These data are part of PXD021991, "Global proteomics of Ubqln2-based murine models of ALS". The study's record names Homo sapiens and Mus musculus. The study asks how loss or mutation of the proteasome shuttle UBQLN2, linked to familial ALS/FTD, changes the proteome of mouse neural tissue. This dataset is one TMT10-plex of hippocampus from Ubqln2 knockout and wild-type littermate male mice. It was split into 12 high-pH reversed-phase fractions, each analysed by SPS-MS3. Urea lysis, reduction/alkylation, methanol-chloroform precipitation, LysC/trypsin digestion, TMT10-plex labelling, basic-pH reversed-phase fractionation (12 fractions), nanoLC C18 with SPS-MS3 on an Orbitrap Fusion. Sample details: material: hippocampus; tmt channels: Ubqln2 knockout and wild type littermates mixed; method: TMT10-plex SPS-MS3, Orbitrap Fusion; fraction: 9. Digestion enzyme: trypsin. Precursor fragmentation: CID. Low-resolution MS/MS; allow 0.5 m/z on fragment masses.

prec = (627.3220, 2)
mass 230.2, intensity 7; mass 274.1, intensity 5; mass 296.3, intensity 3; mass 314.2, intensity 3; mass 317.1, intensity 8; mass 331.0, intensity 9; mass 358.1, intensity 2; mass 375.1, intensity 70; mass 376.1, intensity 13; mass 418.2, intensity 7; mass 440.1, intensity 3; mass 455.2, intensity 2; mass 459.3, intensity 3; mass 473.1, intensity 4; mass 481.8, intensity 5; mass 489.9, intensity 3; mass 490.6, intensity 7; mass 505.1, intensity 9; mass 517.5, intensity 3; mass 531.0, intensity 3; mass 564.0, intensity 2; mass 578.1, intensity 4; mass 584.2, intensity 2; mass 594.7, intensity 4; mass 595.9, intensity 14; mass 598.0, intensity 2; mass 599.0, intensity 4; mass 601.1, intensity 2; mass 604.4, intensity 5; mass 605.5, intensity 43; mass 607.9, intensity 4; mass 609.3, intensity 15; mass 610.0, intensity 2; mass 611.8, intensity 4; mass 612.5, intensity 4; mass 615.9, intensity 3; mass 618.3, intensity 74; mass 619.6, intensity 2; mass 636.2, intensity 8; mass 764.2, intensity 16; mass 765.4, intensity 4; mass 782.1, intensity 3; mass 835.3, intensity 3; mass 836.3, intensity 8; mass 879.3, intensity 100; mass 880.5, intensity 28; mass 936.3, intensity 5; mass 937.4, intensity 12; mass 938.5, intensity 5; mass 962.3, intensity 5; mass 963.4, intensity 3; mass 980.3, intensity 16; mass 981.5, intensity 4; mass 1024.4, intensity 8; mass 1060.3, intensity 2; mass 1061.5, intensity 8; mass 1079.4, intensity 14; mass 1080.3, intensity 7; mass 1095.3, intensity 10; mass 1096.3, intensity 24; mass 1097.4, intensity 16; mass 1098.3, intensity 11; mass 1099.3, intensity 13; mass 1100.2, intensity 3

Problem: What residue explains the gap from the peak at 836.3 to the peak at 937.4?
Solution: The two peaks differ by 101.1; this matches threonine (T), residue mass 101.0.

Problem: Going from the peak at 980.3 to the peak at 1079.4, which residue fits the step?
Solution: For a gap of 99.1, the match is valine (V), with residue mass 99.1.

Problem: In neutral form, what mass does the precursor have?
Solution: 1252.629 Da, where the mass equals 2 times (m/z − 1.00728).

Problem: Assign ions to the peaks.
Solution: 274.1 y2 +VR, 836.3 y7, 937.4 y8 +T, 317.1 b1 +[+229.1629]-S, 418.2 b2 +T, 505.1 b3 +S, 636.2 b4 +M, 764.2 b5 +Q, 879.3 b6 +D, 980.3 b7 +T, 1079.4 b8 +V, 358.1 y3-17, 473.1 y4-17, 601.1 y5-17, 962.3 b7-18, 1061.5 b8-18, 375.1 y3 or y6^2, 938.5 y8 13C, 981.5 b7 13C, 1080.3 b8 13C

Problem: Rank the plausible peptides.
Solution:
#1 [+229.1629]-STSMQDTVR 99%

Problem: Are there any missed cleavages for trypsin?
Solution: No missed sites.